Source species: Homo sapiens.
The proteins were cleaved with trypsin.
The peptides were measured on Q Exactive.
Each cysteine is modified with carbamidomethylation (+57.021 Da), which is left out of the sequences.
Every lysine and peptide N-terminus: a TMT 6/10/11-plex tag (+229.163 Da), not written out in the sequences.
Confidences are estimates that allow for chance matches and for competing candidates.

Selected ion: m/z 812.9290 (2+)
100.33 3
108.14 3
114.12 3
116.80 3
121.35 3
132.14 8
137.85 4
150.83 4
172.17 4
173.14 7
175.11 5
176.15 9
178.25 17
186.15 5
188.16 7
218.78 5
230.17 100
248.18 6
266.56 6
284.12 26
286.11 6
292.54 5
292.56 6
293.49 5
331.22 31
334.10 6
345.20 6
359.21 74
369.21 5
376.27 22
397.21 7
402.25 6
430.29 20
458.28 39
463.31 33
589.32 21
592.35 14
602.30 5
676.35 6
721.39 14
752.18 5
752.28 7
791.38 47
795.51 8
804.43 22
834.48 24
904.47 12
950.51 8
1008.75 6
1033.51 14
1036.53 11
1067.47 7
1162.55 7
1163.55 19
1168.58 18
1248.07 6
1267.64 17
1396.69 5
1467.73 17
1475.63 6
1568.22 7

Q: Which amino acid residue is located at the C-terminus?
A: Lysine, symbol K.

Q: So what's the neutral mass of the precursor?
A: With 1.00728 as the proton mass, (m/z − 1.00728) × 2 = 1623.843 Da.

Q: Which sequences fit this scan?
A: EVMSDLEESK [near certain]

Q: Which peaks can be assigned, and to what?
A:
cleaved tag	230.17
a1	331.22
MSD internal	334.10
b1	359.21
y1	376.27
a2	430.29
b2	458.28
y2	463.31
b3	589.32
y3	592.35
b4	676.35
y4	721.39
b5	791.38
y5	834.48
b6	904.47
b7	1033.51
y7	1036.53
b8	1162.55

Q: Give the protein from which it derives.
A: AMP deaminase 2 (AMPD2, Q01433), residues 470 to 479.